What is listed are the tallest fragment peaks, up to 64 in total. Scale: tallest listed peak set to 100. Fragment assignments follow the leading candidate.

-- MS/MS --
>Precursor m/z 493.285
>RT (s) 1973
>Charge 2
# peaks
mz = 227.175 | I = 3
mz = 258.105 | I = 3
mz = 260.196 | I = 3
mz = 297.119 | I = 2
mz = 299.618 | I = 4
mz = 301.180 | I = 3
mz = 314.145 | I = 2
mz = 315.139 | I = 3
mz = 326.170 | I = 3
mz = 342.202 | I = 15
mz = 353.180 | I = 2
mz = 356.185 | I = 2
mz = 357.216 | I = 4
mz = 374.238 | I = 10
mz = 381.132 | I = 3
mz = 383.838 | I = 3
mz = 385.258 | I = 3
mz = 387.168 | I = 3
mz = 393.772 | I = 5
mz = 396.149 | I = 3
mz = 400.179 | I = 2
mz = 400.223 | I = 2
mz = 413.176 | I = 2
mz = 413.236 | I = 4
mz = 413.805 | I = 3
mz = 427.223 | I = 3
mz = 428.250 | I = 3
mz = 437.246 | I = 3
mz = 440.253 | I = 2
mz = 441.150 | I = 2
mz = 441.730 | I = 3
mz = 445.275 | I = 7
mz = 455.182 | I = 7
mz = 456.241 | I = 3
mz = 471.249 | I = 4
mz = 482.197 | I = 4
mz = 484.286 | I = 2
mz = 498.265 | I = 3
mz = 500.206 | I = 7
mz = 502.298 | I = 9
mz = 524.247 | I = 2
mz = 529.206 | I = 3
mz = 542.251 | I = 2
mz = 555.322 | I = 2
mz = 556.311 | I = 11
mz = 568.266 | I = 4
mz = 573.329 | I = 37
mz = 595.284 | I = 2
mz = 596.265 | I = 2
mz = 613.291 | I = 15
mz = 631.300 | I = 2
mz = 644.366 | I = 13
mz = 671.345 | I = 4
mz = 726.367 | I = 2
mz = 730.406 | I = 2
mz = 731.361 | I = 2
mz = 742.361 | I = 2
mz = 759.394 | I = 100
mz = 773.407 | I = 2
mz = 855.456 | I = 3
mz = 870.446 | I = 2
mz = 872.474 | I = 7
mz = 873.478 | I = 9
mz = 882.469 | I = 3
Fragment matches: {"y2 +LK": 260.196, "y3 +N": 374.238, "y4 +A": 445.275, "y5 +G": 502.298, "y6 +A": 573.329, "y7 +A": 644.366, "y8 +D": 759.394, "y9 +L": 872.474, "b2 +LL": 227.175, "b3 +D": 342.202, "b4 +A": 413.236, "b5 +A": 484.286, "b8 +GAN": 726.367, "y3-17": 357.216, "y4-17": 428.250, "y6-17": 556.311, "y8-17": 742.361, "y9-17": 855.456, "int DAA": 258.105, "int AGAN": 314.145}
Potential peptides:
- LLDAAGANLK - 99%
Backbone bonds with an ion: 8 of 9
Protein's organism: Bos taurus
Measured neutral mass: 984.555 Da
Residues whose order the peaks leave open: L9-K10

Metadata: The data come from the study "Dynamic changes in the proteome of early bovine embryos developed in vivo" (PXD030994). Species of origin: Bos taurus. Proteins were subjected to digestion with trypsin. Data were collected on timsTOF Pro.